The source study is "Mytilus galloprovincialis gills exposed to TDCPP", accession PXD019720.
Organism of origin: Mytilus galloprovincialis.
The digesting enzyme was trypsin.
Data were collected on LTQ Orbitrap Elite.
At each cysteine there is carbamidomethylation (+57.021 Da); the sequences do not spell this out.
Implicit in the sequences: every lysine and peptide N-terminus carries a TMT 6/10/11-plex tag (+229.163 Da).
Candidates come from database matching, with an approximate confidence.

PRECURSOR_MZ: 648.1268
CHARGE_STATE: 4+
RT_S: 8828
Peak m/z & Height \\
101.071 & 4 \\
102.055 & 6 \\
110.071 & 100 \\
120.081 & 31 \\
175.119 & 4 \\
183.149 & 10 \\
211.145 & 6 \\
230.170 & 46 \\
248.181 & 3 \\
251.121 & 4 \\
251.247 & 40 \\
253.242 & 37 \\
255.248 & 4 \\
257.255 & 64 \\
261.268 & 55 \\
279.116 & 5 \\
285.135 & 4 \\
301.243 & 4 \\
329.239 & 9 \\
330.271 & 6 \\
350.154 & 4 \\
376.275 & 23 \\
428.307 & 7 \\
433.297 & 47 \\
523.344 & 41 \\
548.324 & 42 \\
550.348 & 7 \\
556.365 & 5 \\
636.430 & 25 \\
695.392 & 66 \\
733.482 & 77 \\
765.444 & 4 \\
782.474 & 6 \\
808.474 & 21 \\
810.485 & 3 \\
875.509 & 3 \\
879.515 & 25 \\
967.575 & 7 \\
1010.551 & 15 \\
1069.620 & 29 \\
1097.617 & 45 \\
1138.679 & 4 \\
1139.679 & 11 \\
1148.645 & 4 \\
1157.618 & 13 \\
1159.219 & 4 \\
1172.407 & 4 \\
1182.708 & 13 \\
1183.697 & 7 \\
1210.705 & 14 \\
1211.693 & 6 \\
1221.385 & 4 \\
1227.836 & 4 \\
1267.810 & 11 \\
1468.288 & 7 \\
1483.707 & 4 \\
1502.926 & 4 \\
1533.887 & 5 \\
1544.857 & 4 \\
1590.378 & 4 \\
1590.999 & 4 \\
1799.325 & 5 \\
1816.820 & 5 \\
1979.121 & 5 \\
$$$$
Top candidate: VVQGKEPVHFMAIFDGK
Probability correct: 0.99
Other contenders: none in contention
Monoisotopic mass: 2588.4757 Da
Explained intensity: 44%
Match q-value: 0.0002
Precursor neutral mass: 2588.478 Da
Order taken from the database: G4-E6, P7-H9
Marked peaks: 110.07: Imm-H, 695.39: y4, 433.30: y2, 230.17: tag ion, 548.32: y3, 120.08: Imm-F, 879.52: y6, 376.28: y1, 808.47: y5, 1010.55: y7, 1157.62: y8, 329.24: b1, 428.31: b2, 550.35: b6^2, 102.06: Imm-E, 556.37: b3, 350.15: int. FMA, 301.24: a1, 101.07: Imm-Q